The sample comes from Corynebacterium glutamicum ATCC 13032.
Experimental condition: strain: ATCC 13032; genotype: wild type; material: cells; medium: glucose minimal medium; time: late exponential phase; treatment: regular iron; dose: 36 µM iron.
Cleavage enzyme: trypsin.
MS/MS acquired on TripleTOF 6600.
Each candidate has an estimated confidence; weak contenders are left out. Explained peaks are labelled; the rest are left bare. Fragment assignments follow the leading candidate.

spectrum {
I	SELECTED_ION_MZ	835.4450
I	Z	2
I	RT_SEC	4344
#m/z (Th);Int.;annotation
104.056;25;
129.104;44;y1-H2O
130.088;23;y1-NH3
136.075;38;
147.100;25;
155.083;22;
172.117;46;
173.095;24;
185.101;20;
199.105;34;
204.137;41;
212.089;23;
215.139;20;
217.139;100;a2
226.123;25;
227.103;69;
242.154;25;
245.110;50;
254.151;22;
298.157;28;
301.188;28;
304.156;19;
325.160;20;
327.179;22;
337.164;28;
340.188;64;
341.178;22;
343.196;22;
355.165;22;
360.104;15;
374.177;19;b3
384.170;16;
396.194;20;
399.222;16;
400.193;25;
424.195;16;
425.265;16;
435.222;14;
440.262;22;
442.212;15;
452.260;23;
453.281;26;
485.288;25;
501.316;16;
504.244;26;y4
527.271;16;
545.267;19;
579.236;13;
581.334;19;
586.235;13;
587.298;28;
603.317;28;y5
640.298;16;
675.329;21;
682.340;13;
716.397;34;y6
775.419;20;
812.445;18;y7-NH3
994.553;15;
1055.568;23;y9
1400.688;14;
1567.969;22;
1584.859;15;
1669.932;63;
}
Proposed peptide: MIELGAPEIIVNNEK
Conf.: highly likely, 90%
Formula: C73H124N18O24S
Backbone bonds with an ion: 5 of 14
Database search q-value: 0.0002
From protein: DNA-directed RNA polymerase subunit beta' (rpoC, Q8NT25)
Protein's organism: Corynebacterium glutamicum
Neutral mass: 1668.875 Da